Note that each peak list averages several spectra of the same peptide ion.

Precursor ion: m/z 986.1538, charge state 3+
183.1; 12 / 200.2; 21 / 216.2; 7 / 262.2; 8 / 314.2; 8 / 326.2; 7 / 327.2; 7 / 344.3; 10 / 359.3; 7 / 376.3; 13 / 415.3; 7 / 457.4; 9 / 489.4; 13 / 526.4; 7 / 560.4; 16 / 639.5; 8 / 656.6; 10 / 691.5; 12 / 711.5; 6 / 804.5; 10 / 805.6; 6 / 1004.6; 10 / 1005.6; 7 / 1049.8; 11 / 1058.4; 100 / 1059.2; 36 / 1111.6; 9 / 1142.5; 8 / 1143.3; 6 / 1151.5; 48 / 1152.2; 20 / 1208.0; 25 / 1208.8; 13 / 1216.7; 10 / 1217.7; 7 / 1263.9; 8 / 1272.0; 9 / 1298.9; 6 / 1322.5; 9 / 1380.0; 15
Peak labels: b2-NH3 at 183.1; b2 at 200.2; y2 at 262.2; b3 at 314.2; y3-NH3 at 359.3; y3 at 376.3; b4 at 415.3; y4 at 489.4; b5-NH3 at 526.4; y5 at 560.4; b6-NH3 at 639.5; b6 at 656.6; y6 at 691.5; y7 at 804.5; y7 13C at 805.6; y9 at 1004.6; y9 13C at 1005.6; y19++ at 1058.4; y20++ at 1151.5; y21++ at 1208.0; y11 at 1216.7; y11 13C at 1217.7; y22++ at 1272.0; y23++ at 1322.5
Candidates:
  AQNTQLWPNLDRDTSPDSLLMALNDK [very high]
Molecular formula: C126H202N36O44S
Theoretical neutral mass: 2955.4396 Da
Bonds covered: 14 of 25

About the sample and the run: Organism(s): Zea mays. Fragmentation method: HCD. Fragment tolerance: 0.5 m/z.